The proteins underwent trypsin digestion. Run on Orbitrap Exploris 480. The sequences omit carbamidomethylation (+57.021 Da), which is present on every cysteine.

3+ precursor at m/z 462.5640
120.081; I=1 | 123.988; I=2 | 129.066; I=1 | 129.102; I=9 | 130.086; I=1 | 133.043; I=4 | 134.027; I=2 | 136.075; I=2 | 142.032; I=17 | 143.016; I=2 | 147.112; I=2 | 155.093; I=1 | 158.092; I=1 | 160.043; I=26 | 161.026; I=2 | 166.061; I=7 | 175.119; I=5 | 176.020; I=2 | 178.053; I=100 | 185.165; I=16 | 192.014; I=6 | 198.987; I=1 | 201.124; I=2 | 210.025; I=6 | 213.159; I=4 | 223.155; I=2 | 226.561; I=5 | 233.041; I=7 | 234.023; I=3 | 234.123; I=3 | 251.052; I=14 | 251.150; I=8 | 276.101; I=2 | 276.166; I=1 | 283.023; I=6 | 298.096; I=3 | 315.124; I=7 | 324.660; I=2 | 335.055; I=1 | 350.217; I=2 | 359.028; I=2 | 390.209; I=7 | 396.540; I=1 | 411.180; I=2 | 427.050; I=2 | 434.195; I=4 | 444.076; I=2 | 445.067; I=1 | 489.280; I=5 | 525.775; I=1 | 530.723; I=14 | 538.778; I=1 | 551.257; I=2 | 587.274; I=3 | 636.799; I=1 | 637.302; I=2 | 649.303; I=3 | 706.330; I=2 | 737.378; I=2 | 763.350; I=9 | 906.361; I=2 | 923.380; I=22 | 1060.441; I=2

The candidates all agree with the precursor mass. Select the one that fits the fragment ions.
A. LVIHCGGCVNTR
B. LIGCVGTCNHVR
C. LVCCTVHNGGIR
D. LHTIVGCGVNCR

A, i.e. LVIHCGGCVNTR. Matching b and y ions: 13 for A, 2 for B, 4 for C and 3 for D.

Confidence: 99%
Ions assigned: 923.380 (y(8)); 185.165 (a(2)); 530.723 (y(9)^2); 763.350 (y(7)); 390.209 (y(3)); 489.280 (y(4)); 175.119 (y(1)); 133.043 (immonium C(cam)); 213.159 (b(2)); 649.303 (y(5)); 1060.441 (y(9)); 706.330 (y(6)); 906.361 (y(8)-17); 411.180 (internal IHC); 737.378 (b(7)); 350.217 (internal VIH); 158.092 (y(1)-17); 276.166 (y(2)); 636.799 (y(11)^2)